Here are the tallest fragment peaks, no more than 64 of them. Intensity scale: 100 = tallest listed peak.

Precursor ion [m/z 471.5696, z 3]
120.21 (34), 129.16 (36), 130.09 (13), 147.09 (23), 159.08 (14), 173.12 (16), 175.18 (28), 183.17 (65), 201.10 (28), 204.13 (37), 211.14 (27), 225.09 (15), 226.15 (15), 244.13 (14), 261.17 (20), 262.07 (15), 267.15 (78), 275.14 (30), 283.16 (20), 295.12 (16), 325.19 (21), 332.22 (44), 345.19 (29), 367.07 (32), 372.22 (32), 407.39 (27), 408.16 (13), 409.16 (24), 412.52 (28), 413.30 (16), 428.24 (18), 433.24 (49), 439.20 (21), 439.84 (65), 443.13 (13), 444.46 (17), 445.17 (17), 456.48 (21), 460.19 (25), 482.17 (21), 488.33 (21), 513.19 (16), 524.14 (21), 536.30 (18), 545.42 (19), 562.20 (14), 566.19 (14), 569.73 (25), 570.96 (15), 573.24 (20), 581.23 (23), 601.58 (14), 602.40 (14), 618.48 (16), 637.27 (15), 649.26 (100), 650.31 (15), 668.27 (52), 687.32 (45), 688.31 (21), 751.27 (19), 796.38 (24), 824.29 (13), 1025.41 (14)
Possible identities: {"IPLNSHNLDM[Oxidation]SR": 0.99}
Formula: C58H97N19O20S
Calculated mass: 1411.6878 Da
Precursor mass error: -0.6 ppm
Source protein: Ermin (Ermn, Q5RJL0)
Protein positions: 117-128
Taxon: Rattus norvegicus
Neutral mass: 1411.687 Da
Order not fixed by the main ion series: I1-P2, S5-H6, M10-S11
Explained peaks:
120.21 34 ?
129.16 36 ?
130.09 13 ?
147.09 23 ?
159.08 14 ?
173.12 16 ?
175.18 28 y1
183.17 65 a2
201.10 28 ?
204.13 37 ?
211.14 27 b2
225.09 15 ?
226.15 15 ?
244.13 14 y2-H2O
261.17 20 ?
262.07 15 ?
267.15 78 ?
275.14 30 ?
283.16 20 ?
295.12 16 ?
325.19 21 ?
332.22 44 ?
345.19 29 ?
367.07 32 ?
372.22 32 ?
407.39 27 ?
408.16 13 ?
409.16 24 y3
412.52 28 ?
413.30 16 ?
428.24 18 ?
433.24 49 ?
439.20 21 ?
439.84 65 ?
443.13 13 ?
444.46 17 ?
445.17 17 b8++ or y7++
456.48 21 ?
460.19 25 ?
482.17 21 ?
488.33 21 y8++
513.19 16 ?
524.14 21 y4
536.30 18 ?
545.42 19 y9++
562.20 14 ?
566.19 14 ?
569.73 25 ?
570.96 15 ?
573.24 20 ?
581.23 23 ?
601.58 14 ?
602.40 14 ?
618.48 16 ?
637.27 15 y5
649.26 100 ?
650.31 15 ?
668.27 52 ?
687.32 45 ?
688.31 21 ?
751.27 19 y6
796.38 24 ?
824.29 13 ?
1025.41 14 ?

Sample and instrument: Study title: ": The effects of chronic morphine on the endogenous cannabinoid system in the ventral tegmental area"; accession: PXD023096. The sample was taken from Rattus norvegicus. The sample: strain: Sprague Dawley; material: ventral tegmental area tissue; extract: RIPA lysate, SDS-PAGE in-gel trypsin digest. Note that the instrument was Orbitrap Fusion Lumos. Fragment masses are of low resolution, good to about 0.5 m/z.